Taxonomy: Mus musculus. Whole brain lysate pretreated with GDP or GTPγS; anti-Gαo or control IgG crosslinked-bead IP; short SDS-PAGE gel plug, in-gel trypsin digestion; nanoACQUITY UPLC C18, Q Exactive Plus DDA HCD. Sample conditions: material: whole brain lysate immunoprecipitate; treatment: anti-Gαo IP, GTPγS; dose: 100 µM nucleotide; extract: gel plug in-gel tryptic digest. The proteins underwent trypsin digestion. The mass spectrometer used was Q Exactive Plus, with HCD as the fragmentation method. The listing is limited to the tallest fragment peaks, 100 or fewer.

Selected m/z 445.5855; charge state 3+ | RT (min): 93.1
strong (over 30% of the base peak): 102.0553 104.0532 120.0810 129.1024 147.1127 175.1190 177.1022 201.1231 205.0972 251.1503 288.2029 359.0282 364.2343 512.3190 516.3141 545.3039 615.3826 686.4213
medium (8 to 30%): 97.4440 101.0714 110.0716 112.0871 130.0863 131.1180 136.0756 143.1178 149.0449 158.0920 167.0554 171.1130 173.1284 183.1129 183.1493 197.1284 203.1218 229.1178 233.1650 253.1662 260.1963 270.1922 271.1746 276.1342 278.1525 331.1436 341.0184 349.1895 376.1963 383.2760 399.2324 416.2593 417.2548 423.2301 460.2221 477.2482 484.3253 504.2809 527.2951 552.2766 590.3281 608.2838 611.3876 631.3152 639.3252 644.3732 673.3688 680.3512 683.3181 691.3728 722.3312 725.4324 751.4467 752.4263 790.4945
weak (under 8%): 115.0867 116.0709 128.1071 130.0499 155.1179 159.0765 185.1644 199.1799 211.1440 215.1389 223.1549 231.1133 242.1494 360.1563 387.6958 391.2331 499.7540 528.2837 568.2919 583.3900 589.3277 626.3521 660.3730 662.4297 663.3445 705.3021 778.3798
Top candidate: IHLPETVEQLR
Est. probability: 0.99
Lower-ranked matches: none close
Modifications: none
Monoisotopic mass: 1333.7354 Da
Precursor mass error: -0.5 ppm
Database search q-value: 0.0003
Protein: Peripheral plasma membrane protein CASK (Cask, O70589)
What each peak is: 101.0714 is imm(Q) | 102.0553 is imm(E) | 110.0716 is imm(H) | 112.0871 is imm(R-NH3) | 158.0920 is y1-NH3+ | 175.1190 is y1+ | 223.1549 is a2+ | 251.1503 is b2+ | 270.1922 is y2-H2O+ | 271.1746 is y2-NH3+ | 288.2029 is y2+ | 364.2343 is b3+ | 399.2324 is y3-NH3+ | 416.2593 is y3+ | 477.2482 is internal-HLPE | 527.2951 is y4-H2O+ | 545.3039 is y4+ | 590.3281 is b5+ | 644.3732 is y5+ | 673.3688 is b6-H2O+ | 691.3728 is b6+